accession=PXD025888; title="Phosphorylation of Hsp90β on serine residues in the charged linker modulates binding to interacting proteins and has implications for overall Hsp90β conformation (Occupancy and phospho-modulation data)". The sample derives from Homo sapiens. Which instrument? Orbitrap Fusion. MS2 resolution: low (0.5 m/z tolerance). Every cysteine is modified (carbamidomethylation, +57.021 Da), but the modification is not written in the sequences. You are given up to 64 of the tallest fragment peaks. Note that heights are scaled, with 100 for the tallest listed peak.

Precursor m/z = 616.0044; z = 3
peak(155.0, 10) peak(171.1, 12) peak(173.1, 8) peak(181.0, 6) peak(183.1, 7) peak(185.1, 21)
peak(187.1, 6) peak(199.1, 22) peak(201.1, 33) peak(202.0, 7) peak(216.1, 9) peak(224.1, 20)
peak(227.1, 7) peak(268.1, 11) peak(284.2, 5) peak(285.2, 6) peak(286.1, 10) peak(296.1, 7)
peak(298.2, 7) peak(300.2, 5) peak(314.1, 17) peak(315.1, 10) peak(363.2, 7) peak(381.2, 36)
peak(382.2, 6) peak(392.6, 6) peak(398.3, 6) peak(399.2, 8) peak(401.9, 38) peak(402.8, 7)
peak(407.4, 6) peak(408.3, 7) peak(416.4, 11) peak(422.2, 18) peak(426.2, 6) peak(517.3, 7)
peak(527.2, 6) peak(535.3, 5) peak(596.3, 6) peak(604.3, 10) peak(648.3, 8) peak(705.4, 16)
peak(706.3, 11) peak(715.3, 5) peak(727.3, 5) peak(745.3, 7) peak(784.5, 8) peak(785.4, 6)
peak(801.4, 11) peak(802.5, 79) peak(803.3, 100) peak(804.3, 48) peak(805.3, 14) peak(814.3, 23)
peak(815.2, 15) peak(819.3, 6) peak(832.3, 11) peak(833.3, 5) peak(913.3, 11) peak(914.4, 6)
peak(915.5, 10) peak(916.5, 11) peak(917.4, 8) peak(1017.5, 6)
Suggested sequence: TPLSQSMSVLPTSK(+8.01)PEK(+8.01), 98%
Calculated monoisotopic mass: 1844.9888 Da
Precursor error: +1.4 ppm
Matched intensity: 41%
Source protein: Rab11 family-interacting protein 1 (RAB11FIP1, Q6WKZ4)
Protein's organism: Homo sapiens
Precursor neutral mass: 1844.991 Da
Assignments: 155.0 = y_1 | 381.2 = y_3 | 517.3 = y_4 | 604.3 = y_5 | 705.4 = y_6 | 802.5 = y_7 | 401.9 = y_7 2+ | 915.5 = y_8 | 199.1 = b_2 | 399.2 = b_4 | 527.2 = b_5 | 745.3 = b_7 | 832.3 = b_8 | 363.2 = y_3-H2O | 784.5 = y_7-H2O | 715.3 = y_13-H2O 2+ | 181.0 = b_2-H2O | 596.3 = b_6-H2O | 727.3 = b_7-H2O | 814.3 = b_8-H2O | 171.1 = a_2 | 382.2 = y_3 iso1 | 815.2 = b_8-H2O iso1 | 833.3 = b_8 iso1